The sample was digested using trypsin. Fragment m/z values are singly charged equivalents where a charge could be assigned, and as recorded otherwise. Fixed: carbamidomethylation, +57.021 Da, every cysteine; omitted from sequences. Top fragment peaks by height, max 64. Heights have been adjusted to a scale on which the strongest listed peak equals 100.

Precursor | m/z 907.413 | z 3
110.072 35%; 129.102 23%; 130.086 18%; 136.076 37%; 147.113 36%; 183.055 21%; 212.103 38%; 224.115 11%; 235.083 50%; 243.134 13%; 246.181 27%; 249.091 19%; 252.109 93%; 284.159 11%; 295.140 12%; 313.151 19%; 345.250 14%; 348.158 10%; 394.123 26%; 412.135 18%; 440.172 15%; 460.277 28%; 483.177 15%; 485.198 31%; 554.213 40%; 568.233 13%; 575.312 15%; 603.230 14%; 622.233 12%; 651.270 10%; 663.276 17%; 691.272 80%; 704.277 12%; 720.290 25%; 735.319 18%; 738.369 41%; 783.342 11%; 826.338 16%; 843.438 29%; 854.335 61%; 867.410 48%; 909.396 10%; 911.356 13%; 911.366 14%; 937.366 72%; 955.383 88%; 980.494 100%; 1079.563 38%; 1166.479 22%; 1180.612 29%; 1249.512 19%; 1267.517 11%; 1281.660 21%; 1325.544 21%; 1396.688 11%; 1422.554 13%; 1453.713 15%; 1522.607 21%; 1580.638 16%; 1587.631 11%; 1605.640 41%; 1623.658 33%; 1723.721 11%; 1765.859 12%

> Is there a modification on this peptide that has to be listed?
No modification to report.

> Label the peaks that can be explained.
  110.072 immonium H
  129.102 y1-H2O+
  130.086 y1-NH3+
  136.076 immonium Y
  147.113 y1+
  212.103 int(PN)
  224.115 a2+
  235.083 b2-NH3+
  243.134 int(LE)
  246.181 y2+
  252.109 b2+
  295.140 int(TPN-H2O)
  313.151 int(TPN)
  345.250 y3+
  394.123 int(YDD)
  412.135 b3+
  440.172 int(HCAA)
  460.277 y4+
  483.177 b4+
  485.198 int(PNTGD)
  554.213 b5+
  663.276 a6+
  691.272 b6+
  720.290 b13++
  738.369 y6+
  826.338 a7+
  854.335 b7+
  867.410 y7+
  937.366 b8-H2O+
  955.383 b8+
  980.494 y8+
  1079.563 y9+
  1166.479 b10+
  1180.612 y10+
  1249.512 b11-H2O+
  1267.517 b11+
  1281.660 y11+
  1396.688 y12+
  1422.554 b13-NH3+
  1453.713 y13+
  1522.607 b14-H2O+
  1623.658 b15-H2O+
  1723.721 b16-NH3+
  1765.859 y16+

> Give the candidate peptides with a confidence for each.
NHCAAHYTPNTGDTTVLEYDDVVK
Match confidence: almost certain, 99%

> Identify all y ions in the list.
y1, y2, y3, y4, y6, y7, y8, y9, y10, y11, y12, y13 and y16.

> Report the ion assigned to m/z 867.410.
For m/z 867.410, the assignment is y7+: the last 7 residues (EYDDVVK), charge 1+.

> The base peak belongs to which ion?
m/z 980.494, ion y8+, the last 8 residues (LEYDDVVK), charge 1+.